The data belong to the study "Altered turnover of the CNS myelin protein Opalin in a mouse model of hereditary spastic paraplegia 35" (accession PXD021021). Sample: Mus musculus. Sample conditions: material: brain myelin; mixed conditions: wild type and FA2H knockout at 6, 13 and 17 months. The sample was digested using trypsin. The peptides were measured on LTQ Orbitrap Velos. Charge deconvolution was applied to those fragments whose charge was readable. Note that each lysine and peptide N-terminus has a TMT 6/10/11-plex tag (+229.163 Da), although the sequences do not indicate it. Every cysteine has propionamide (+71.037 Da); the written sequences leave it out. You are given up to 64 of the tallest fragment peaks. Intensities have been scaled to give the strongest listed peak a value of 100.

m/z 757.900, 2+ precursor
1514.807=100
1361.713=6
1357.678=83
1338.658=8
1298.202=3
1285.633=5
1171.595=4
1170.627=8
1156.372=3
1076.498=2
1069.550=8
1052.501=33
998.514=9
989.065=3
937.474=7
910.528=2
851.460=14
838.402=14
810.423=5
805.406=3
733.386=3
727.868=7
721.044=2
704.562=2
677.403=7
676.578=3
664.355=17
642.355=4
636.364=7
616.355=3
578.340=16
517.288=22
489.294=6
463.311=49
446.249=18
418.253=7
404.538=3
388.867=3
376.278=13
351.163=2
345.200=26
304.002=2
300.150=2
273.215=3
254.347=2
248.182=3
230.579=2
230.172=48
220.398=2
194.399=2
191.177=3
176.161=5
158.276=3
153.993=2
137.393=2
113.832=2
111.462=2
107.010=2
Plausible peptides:
1. DTAFCVDSK 99%
Molecular formula: C60[13C]8H109N13[15N]2O21S
Cleavages seen: 8 of 8
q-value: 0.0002
Residues whose order the peaks leave open: none
Peak assignments:
mz,ion
376.28,y1
463.31,y2
578.34,y3
677.40,y4
851.46,y5
998.51,y6
1069.55,y7
1170.63,y8
345.20,b1
446.25,b2
517.29,b3
664.36,b4
838.40,b5
937.47,b6
1052.50,b7
418.25,a2
489.29,a3
636.36,a4
1514.81,precursor
230.17,intact tag